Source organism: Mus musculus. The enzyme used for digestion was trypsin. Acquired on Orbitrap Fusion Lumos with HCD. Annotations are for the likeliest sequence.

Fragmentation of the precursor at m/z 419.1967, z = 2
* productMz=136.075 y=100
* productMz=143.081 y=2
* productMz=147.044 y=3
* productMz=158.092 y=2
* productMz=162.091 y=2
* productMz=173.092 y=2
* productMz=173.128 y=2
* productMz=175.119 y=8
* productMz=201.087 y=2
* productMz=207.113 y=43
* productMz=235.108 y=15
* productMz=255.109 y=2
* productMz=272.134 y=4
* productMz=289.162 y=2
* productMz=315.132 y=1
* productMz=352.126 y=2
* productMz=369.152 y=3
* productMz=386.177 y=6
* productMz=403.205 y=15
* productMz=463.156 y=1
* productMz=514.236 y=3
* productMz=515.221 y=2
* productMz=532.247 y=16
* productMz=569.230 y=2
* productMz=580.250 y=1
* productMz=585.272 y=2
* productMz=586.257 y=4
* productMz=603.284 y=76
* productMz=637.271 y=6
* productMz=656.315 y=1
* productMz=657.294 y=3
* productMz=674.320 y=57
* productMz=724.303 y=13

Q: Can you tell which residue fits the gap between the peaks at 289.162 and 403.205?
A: Spacing 114.043 -> asparagine (N), residue mass 114.043.

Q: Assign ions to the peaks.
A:
136.075 → Imm-Y
143.081 → internal AA
158.092 → y1-NH3
173.092 → internal AE-CO
175.119 → y1
201.087 → internal AE
207.113 → a2
235.108 → b2
272.134 → y2-NH3
289.162 → y2
315.132 → internal AEN
386.177 → y3-NH3
403.205 → y3
514.236 → y4-H2O
515.221 → y4-NH3
532.247 → y4
585.272 → y5-H2O
586.257 → y5-NH3
603.284 → y5
656.315 → y6-H2O
657.294 → y6-NH3
674.320 → y6

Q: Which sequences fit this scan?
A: YAAENNR
ID confidence: high
Not ruled out: none

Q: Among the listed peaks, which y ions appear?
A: y1, y2, y3, y4, y5 and y6.